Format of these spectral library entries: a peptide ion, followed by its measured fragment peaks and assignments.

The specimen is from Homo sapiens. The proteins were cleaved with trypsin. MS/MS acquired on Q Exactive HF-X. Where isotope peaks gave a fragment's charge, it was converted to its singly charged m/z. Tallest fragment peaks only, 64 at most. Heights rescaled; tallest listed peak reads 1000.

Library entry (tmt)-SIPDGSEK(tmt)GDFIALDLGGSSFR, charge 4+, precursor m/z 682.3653
101.071: 34;
102.055: 36 "imm(E)";
110.071: 55;
120.081: 284 "imm(F)";
136.076: 62;
157.133: 57 "int IA-CO";
158.092: 37 "y1-NH3";
175.119: 121 "y1";
183.149: 25;
185.128: 43 "int IA";
201.123: 68 "int LD-CO";
217.133: 36;
229.118: 40 "int LD";
230.170: 194 "whole tag";
233.165: 28;
248.181: 81;
270.181: 43;
300.156: 55 "int ALD";
305.161: 40 "y2-NH3";
317.202: 92 "b1";
373.187: 26;
376.275: 92;
402.291: 52 "a2";
409.220: 35 "y3";
430.286: 276 "b2";
489.360: 50;
490.323: 33;
496.252: 31 "y4";
530.314: 47 "int K(tmt)GD";
553.273: 154 "y5";
577.353: 28;
602.444: 27;
604.366: 60;
610.294: 584 "y6";
642.368: 129 "b4";
687.403: 50;
699.389: 82 "b5";
705.414: 137;
706.362: 30;
724.382: 92;
768.409: 37 "b6-H2O";
838.405: 218 "y8";
851.471: 25;
926.583: 43;
951.488: 70 "y9";
1015.490: 43;
1022.525: 60 "y10";
1023.634: 28;
1272.720: 108 "b8";
1364.867: 42;
1408.745: 28;
1415.806: 30;
1426.759: 96 "b10-H2O";
1444.767: 1000 "b10";
1486.841: 83;
1550.839: 33;
1562.841: 158;
1573.827: 48 "b11-H2O";
1585.909: 43;
1591.838: 662 "b11";
1676.928: 101 "a12";
1704.923: 250 "b12";
1775.959: 237 "b13";
2004.070: 197 "b15"
ID confidence: 99%

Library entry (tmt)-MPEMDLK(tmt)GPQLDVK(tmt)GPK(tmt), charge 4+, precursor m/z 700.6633
101.071: 25 "imm(Q)";
102.055: 30 "imm(E)";
110.071: 97;
136.076: 61;
158.136: 26;
173.150: 40;
175.119: 65;
176.160: 77;
188.160: 40;
221.129: 35;
227.103: 38;
230.170: 719 "whole tag";
248.181: 74;
280.111: 33;
280.166: 27;
333.216: 143 "a1";
361.211: 248 "b1";
376.276: 161 "y1";
473.170: 35 "int PEMD";
473.329: 127 "y2";
489.360: 39;
491.302: 28;
530.350: 140 "y3";
581.362: 59;
587.306: 35 "b3";
682.401: 81;
829.551: 35;
833.375: 161 "b5";
841.476: 26;
860.522: 67;
871.962: 38;
887.609: 69 "y4";
943.513: 34 "int PEMDLK(tmt)";
986.677: 382 "y5";
1101.705: 51 "y6";
1214.791: 30 "y7";
1242.189: 56;
1242.690: 229;
1245.197: 34;
1275.723: 35 "a7";
1303.718: 80 "b7";
1338.792: 30;
1360.740: 52 "b8";
1439.901: 61 "y9";
1453.755: 28;
1496.922: 113 "y10";
1567.852: 69 "b10-H2O";
1672.896: 36;
1759.927: 35;
1809.137: 103;
1813.962: 142 "b12";
1854.184: 44 "y11";
1967.266: 260 "y12";
2035.243: 62;
2213.336: 51 "y14";
2281.302: 167;
2285.309: 54;
2439.429: 317 "y16";
2570.469: 78;
2624.478: 65;
2641.505: 510;
2644.508: 233;
2781.616: 39;
2799.631: 1000 "prec"
ID confidence: 99%

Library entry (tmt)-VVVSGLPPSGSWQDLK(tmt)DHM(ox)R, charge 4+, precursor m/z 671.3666
101.071: 47 "imm(Q)";
110.071: 127 "imm(H)";
115.087: 45;
120.081: 43;
136.076: 83;
155.082: 61;
175.119: 120 "y1";
183.113: 46;
185.092: 40;
227.103: 45;
230.096: 53;
230.170: 480 "whole tag";
235.119: 43;
248.180: 58;
258.090: 71;
268.129: 48;
301.243: 98 "a1";
329.238: 291 "b1";
358.229: 42;
362.240: 40;
376.276: 285;
377.239: 55;
395.215: 208 "y3-CH4SO";
428.307: 219 "b2";
459.213: 87 "y3";
489.360: 62;
504.337: 78;
525.362: 153;
527.376: 138 "b3";
553.335: 51;
596.397: 93 "b4-H2O";
614.408: 120 "b4";
632.395: 41;
633.986: 72;
653.420: 142 "b5-H2O";
723.472: 47;
747.426: 53;
756.519: 137 "a6";
784.514: 266 "b6";
800.486: 48;
954.560: 156;
980.584: 101 "y6-CH4SO";
1000.656: 44;
1044.583: 54 "y6";
1095.612: 38 "y7-CH4SO";
1121.646: 158;
1185.639: 63;
1207.693: 42;
1277.771: 1000;
1316.804: 64;
1341.765: 479;
1343.680: 38;
1429.889: 49;
1440.731: 40;
1553.804: 94 "y11-CH4SO";
1640.835: 177 "y12-CH4SO";
1655.982: 78;
1704.829: 85 "y12";
1719.874: 75;
1737.888: 583 "y13-CH4SO";
1801.885: 227 "y13";
1834.940: 331 "y14-CH4SO";
1906.163: 170;
2530.576: 45
ID confidence: 99%

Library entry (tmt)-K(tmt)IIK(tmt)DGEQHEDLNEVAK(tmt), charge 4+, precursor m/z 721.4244
110.071: 81 "imm(H)";
157.133: 38;
175.119: 27;
175.156: 20;
230.170: 137 "whole tag";
244.093: 17 "int NE";
329.238: 30;
347.164: 38;
375.159: 17;
376.275: 132 "y1";
418.241: 23;
447.313: 314 "y2";
546.381: 165 "y3";
657.343: 16;
657.413: 34 "y4-H2O";
675.423: 90 "y4";
772.440: 15 "y5-NH3";
789.467: 119 "y5";
800.435: 22;
814.555: 23;
902.556: 56 "y6";
1017.577: 60 "y7";
1041.683: 36;
1067.628: 16;
1129.757: 17;
1146.621: 15 "y8";
1170.853: 27 "b4";
1172.720: 25;
1271.794: 23;
1283.647: 74;
1285.881: 255 "b5";
1293.729: 15;
1341.753: 24;
1441.778: 616;
1442.862: 92;
1443.952: 19 "a7";
1471.946: 123 "b7";
1488.971: 18;
1572.009: 86 "a8";
1600.004: 234 "b8";
1709.068: 171 "a9";
1737.062: 204 "b9";
1825.009: 76;
1838.110: 53 "a10";
1866.106: 220 "b10";
1883.129: 17;
1909.149: 19;
1963.115: 79 "b11-H2O";
1981.132: 1000 "b11";
2052.132: 30;
2066.220: 63 "a12";
2094.216: 130 "b12";
2145.176: 29;
2180.265: 33 "a13";
2191.237: 51 "b13-NH3";
2208.258: 289 "b13";
2292.292: 23;
2309.306: 32 "a14";
2320.283: 43 "b14-NH3";
2337.300: 144 "b14";
2391.343: 20;
2709.535: 31;
2726.556: 77;
2865.647: 108
ID confidence: 99%

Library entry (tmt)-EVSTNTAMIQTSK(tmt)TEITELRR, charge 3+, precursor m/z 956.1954
175.119: 173 "y1";
230.170: 70 "whole tag";
331.218: 26 "y2";
359.213: 57 "b1";
444.304: 16 "y3";
457.742: 11;
458.281: 26 "b2";
545.312: 11 "b3";
688.364: 14;
760.403: 10 "b5";
787.478: 11 "y6";
861.454: 11 "b6";
932.490: 13 "b7";
942.856: 18;
1063.530: 12 "b8";
1176.613: 10 "b9";
1319.211: 16;
1348.214: 15;
1850.007: 14 "b13";
2080.096: 22 "b15";
2409.289: 46 "y19";
2423.273: 24 "b18";
2508.360: 49 "y20";
2536.341: 15 "b19";
2552.331: 13;
2555.345: 11;
2647.399: 25;
2650.414: 16;
2664.434: 24;
2667.413: 19;
2691.436: 143;
2708.445: 179;
2710.473: 189;
2712.451: 89;
2788.508: 16;
2806.536: 163;
2822.547: 134;
2831.524: 42;
2848.550: 377;
2866.570: 1000 "prec"
ID confidence: 99%

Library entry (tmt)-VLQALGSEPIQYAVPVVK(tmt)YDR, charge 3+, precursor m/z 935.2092
101.071: 65 "imm(Q)";
102.055: 44 "imm(E)";
136.076: 69 "imm(Y)";
175.119: 141 "y1";
176.160: 20;
183.149: 163 "int PI-CO";
199.071: 36;
211.144: 92 "int PI";
228.171: 57;
230.170: 241 "whole tag";
235.108: 20 "int YA";
242.150: 28 "int LQ";
256.093: 28 "int GSE-H2O";
264.135: 31 "int QY-CO";
274.103: 20 "int GSE";
292.129: 32 "int QY";
301.244: 78 "a1";
313.187: 31 "int LQA";
329.239: 171 "b1";
339.203: 256 "int PIQ";
363.167: 51 "int QYA";
376.276: 42;
442.323: 118 "b2";
453.210: 20 "y3";
502.266: 30 "int PIQY";
542.388: 21 "a3";
570.382: 202 "b3";
573.304: 31 "int PIQYA";
613.424: 25 "a4";
641.420: 350 "b4";
653.456: 24 "int PVVK(tmt)";
730.432: 26;
754.504: 284 "b5";
811.525: 248 "b6";
870.562: 22 "a7";
880.548: 102 "b7-H2O";
898.558: 173 "b7";
909.538: 24 "y5";
931.548: 109 "int PVVK(tmt)YD";
999.605: 73 "a8";
1009.589: 214 "b8-H2O";
1027.600: 621 "b8";
1045.627: 36;
1088.632: 93 "y7-NH3";
1105.658: 1000 "y7";
1124.652: 30 "b9";
1204.727: 178 "y8";
1237.737: 109 "b10";
1275.764: 218 "y9";
1365.797: 48 "b11";
1438.827: 231 "y10";
1528.861: 34 "b12";
1549.862: 43 "y11-NH3";
1566.886: 139 "y11";
1578.823: 20;
1668.848: 39;
1679.971: 21 "y12";
1697.880: 51;
1777.023: 145 "y13";
1825.972: 125;
2588.498: 20;
2646.492: 61;
2786.597: 35;
2803.614: 306 "prec"
ID confidence: 99%